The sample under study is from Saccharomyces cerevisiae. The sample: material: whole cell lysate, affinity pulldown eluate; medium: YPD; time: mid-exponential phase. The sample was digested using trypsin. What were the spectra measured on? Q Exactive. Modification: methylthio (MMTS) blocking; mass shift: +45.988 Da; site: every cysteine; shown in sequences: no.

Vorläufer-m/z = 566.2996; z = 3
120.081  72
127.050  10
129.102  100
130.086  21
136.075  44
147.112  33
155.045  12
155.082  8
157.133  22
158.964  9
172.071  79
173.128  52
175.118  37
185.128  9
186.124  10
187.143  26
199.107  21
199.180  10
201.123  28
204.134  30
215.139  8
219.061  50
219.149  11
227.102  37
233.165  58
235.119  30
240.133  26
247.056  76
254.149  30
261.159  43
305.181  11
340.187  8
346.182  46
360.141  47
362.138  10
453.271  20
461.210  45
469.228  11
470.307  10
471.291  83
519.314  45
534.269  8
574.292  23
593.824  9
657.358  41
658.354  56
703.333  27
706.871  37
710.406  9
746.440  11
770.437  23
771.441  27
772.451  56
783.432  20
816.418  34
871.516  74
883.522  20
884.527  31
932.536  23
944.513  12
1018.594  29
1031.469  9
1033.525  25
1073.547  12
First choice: GNLPELEKLEIN[+0.9840]GNR
Confidence: 98%
Other possibilities: none
Mods: deamidation on N12
Formula: C72H121N21O26
Theoretical neutral mass: 1695.8792 Da
Error: -1.3 ppm
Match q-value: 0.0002
Source protein: Ran GTPase-activating protein 1 (RNA1, P11745)
Residues: 318-332
Species: Saccharomyces cerevisiae
Neutral mass: 1695.877 Da
Order not fixed by the main ion series: G1-N2, P4-E5, G13-N14
Labelled peaks: 175.118 = y1; 346.182 = y3; 461.210 = y4; 574.292 = y5; 703.333 = y6; 816.418 = y7; 944.513 = y8; 1073.547 = y9; 593.824 = y10^2; 706.871 = y12^2; 172.071 = b2; 155.045 = b2-NH3; 340.187 = internal-LPE; 453.271 = internal-LPEL; 469.228 = internal-PELE; 710.406 = internal-PELEKL